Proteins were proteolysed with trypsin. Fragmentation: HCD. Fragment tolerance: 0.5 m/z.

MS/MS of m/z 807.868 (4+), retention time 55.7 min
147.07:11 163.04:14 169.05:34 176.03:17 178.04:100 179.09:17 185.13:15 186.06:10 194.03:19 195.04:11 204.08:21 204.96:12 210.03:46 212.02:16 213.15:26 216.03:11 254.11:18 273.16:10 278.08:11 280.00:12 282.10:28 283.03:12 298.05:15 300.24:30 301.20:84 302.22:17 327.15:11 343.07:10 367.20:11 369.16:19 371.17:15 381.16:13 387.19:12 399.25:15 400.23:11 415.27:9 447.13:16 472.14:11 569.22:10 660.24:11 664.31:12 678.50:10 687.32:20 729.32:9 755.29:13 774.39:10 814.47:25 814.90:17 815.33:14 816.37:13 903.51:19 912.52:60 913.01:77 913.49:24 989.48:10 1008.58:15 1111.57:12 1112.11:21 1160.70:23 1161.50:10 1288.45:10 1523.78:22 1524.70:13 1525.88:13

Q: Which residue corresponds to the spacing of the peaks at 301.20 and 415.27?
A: The residue mass of asparagine (N) is 114.04, which matches the gap of 114.07.

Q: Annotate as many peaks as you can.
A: 147.07 y1 +K, 204.08 y2 +G, 301.20 y3 +P, 415.27 y4 +N, 472.14 y5 +G, 687.32 y7 +SQ, 903.51 y9 +SE, 1160.70 y12 +GSL, 729.32 y14^2 +C[Carbamidomethyl]H, 814.47 y16^2 +GI, 912.52 y18^2 +PV, 1111.57 y22^2, 216.03 b2 +SQ, 273.16 b3 +G, 447.13 b5 +SS, 343.07 b4-NH3, 660.24 b7-H2O, 774.39 b8-NH3, 989.48 b10-H2O, 1288.45 b13-H2O

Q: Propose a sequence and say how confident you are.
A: SQGSSC[Carbamidomethyl]ALESPDSVPVGIC[Carbamidomethyl]HGSLSESQGNPGK
Chance of being right: 99%

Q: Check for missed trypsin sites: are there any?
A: No, none.